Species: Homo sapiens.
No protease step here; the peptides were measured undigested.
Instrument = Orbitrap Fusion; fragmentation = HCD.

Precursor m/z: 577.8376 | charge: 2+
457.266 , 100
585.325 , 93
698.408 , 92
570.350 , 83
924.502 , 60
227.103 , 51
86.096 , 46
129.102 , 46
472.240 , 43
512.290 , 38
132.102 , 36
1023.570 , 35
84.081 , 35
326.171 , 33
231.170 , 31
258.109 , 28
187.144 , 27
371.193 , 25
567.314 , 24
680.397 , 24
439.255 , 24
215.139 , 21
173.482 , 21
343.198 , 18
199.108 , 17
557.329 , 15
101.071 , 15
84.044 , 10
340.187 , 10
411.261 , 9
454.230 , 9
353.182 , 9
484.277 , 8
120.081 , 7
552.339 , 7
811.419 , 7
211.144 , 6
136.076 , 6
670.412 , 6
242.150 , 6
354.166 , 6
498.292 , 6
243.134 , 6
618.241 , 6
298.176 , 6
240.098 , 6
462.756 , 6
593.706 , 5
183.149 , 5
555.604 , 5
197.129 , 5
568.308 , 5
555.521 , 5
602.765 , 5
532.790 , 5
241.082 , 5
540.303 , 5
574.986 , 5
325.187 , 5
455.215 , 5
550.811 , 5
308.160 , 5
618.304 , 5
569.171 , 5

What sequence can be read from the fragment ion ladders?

The neutral mass is 1153.661 Da for the 2+ precursor at m/z 577.8376.

y series, read from the C-terminus, starting from water plus a proton (19.018):
y1 132.102: +113.084 = L/I
y2 231.170: +99.068 = V
y4 457.266: +226.096 = a mass that would fit E + P
y5 570.350: +113.084 = L/I
Step from the final y ion to the whole peptide (MH+): 584.32 = an unread stretch

b series, N-terminal end first, starting from the mass of a proton (1.007):
b2 215.139: +214.132 = a mass that would fit L/I + T
b3 343.198: +128.059 = Q
b4 472.240: +129.042 = E
b5 585.325: +113.085 = L/I
b6 698.408: +113.083 = L/I
b8 924.502: +226.094 = a mass that would fit E + P
b9 1023.570: +99.068 = V
The whole peptide (MH+ - H2O) lies 113.09 above the last b ion, matching L/I

Together the steps give [214.132]QELL[226.094]VL, with each open stretch written as its mass. L stands for leucine or isoleucine, which have the same mass.

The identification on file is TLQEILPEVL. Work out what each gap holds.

TL weighs 214.132, for the gap of 214.132.
PE weighs 226.095, for the gap of 226.094.
Peptide mass: 1153.659 Da (calculated).

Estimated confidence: 0.99
Peak identities: y4 at 457.27, b5 at 585.33, b6 at 698.41, y5 at 570.35, b8 at 924.50, internal-PE at 227.10, imm(L/I) at 86.10, b4 at 472.24, y1 at 132.10, b9 at 1023.57, b3-17 at 326.17, y2 at 231.17, internal-QE at 258.11, a2 at 187.14, internal-LQE at 371.19, b5-18 at 567.31, b6-18 at 680.40, y4-18 at 439.26, b2 at 215.14, b3 at 343.20, internal-PE-28 at 199.11, a5 at 557.33, imm(Q) at 101.07, imm(E-18) at 84.04, internal-LPE at 340.19, b4-18 at 454.23, internal-LQE-18 at 353.18, internal-LQEI at 484.28, y5-18 at 552.34, internal-LP at 211.14, a6 at 670.41, internal-LQ at 242.15, internal-EI at 243.13, internal-QE-18 at 240.10, internal-LP-28 at 183.15, b2-18 at 197.13, b3-18 at 325.19, b4-17 at 455.22